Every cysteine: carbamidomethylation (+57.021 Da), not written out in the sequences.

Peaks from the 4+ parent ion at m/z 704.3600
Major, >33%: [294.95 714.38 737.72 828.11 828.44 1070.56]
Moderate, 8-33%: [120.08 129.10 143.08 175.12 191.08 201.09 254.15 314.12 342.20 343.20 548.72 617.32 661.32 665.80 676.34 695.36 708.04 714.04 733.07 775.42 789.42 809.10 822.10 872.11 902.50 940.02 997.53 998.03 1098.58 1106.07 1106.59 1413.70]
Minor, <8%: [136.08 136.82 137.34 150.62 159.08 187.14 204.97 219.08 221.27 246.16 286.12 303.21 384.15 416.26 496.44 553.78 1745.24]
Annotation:
120.08  F immonium
129.10  y(1)-H2O
136.08  Y immonium
303.21  y(2)
661.32  y(5)
714.04  y(17)³⁺
714.38  y(17)³⁺ isotope
737.72  y(18)³⁺
775.42  y(19)³⁺
789.42  y(6)
809.10  y(20)³⁺
828.11  y(21)³⁺
828.44  y(21)³⁺ isotope
902.50  y(7)
1070.56  y(17)²⁺
1106.07  y(18)²⁺
Putative peptide: (+43.01)-ASMGTLAFDEYGRPFLIIKDQDRK
Probability correct: 90%
Molecular formula: C125H196N34O38S | Observed mass: 2813.411 Da | Order not shown by the fragments: A1-M3, F8-I17, D20-D22, R23-K24

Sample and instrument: The sample was taken from Homo sapiens. Digestion protease: trypsin. Precursor fragmentation: HCD.